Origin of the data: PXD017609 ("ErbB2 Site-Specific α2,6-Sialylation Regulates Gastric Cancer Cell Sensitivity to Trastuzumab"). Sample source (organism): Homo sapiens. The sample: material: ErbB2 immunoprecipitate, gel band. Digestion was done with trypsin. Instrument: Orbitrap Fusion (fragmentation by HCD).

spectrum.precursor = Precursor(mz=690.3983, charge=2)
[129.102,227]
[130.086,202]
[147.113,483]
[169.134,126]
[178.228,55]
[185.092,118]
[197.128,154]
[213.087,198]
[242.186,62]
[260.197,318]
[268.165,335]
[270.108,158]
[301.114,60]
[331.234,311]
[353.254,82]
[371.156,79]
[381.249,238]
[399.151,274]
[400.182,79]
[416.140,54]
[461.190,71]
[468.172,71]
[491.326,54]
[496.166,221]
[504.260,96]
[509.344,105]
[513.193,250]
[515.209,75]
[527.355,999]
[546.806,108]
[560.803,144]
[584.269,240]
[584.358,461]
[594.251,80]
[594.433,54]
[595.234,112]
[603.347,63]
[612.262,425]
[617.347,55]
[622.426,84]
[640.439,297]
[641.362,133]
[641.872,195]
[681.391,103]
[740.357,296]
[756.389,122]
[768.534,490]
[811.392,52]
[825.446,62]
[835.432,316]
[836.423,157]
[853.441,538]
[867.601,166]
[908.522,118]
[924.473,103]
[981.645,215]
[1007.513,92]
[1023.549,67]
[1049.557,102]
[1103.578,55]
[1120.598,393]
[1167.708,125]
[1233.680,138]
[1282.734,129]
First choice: PDGENVKIPVAIK (99%)
Modified residues: none; Monoisotopic mass: 1378.7820 Da; Cleavages seen: 11 of 12; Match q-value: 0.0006; Termini: one end was not made by the enzyme
Fragment annotation:
y(1) 147.113
y(2) 260.197
y(3) 331.234
y(5) 527.355
y(6) 640.439
y(7) 768.534
y(8) 867.601
y(9) 981.645
y(9)++ 491.326
y(11) 1167.708
y(11)++ 584.358
y(12) 1282.734
y(12)++ 641.872
b(2) 213.087
b(3) 270.108
b(4) 399.151
b(5) 513.193
b(6) 612.262
b(7) 740.357
b(8) 853.441
b(10) 1049.557
b(11) 1120.598
b(11)++ 560.803
b(12) 1233.680
b(12)++ 617.347
y(1)-H2O 129.102
y(1)-NH3 130.086
y(2)-H2O 242.186
b(5)-NH3 496.166
b(6)-H2O 594.251
b(6)-NH3 595.234
b(8)-H2O 835.432
b(11)-NH3 1103.578
a(2) 185.092
a(4) 371.156
a(6) 584.269
a(8) 825.446
precursor-H2O++ 681.391
internal PV-CO 169.134
internal PV 197.128
internal PVA 268.165
internal GEN 301.114
internal IPVA 381.249
internal GENV 400.182
internal DGEN 416.140